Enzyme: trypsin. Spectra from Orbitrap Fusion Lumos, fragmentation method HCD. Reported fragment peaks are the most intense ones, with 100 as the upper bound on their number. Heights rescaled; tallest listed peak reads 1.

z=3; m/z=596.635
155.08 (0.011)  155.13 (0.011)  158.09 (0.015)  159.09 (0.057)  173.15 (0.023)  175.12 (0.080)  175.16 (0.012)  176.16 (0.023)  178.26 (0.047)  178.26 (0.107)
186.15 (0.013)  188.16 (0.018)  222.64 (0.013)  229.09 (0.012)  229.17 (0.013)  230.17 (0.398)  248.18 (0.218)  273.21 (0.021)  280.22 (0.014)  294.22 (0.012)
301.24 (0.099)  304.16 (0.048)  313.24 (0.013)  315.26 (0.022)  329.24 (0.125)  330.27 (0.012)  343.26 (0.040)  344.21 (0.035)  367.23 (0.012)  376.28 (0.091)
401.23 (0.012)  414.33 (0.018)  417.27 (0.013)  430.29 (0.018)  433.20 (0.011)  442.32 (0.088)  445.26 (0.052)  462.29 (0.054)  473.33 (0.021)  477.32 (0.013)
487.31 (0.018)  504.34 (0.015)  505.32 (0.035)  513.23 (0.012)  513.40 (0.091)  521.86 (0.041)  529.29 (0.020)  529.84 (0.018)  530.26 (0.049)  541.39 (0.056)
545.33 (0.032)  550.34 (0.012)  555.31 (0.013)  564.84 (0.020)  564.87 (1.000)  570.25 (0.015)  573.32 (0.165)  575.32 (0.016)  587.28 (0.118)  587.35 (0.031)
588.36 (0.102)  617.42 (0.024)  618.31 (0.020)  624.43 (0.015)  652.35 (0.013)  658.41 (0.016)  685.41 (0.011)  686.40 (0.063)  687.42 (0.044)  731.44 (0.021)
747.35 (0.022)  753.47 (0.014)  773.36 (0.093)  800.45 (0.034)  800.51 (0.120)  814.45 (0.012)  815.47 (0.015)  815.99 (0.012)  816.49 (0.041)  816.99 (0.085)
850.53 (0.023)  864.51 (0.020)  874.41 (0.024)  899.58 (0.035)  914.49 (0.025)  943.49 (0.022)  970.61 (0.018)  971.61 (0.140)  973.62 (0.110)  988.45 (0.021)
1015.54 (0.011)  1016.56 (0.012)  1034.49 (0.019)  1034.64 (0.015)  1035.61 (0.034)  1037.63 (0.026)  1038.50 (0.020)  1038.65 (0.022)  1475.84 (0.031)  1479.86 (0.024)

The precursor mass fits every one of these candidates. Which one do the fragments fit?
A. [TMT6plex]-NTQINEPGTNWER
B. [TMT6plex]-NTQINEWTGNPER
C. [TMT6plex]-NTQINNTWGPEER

Option C. Count the b and y ions that match: 8 for A, 8 for B and 15 for C.

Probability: 99%
Labelled peaks: 230.17 -> tag ion; 573.32 -> b3; 587.28 -> y5; 773.36 -> y6; 175.12 -> y1; 686.40 -> b4; 159.09 -> W immonium; 445.26 -> b2; 530.26 -> y4; 304.16 -> y2; 344.21 -> b1; 800.45 -> b5; 545.33 -> a3; 914.49 -> b6; 874.41 -> y7; 988.45 -> y8; 658.41 -> a4; 570.25 -> y5-NH3; 158.09 -> y1-NH3; 555.31 -> b3-H2O; 417.27 -> a2; 513.23 -> y4-NH3; 1015.54 -> b7; 433.20 -> y3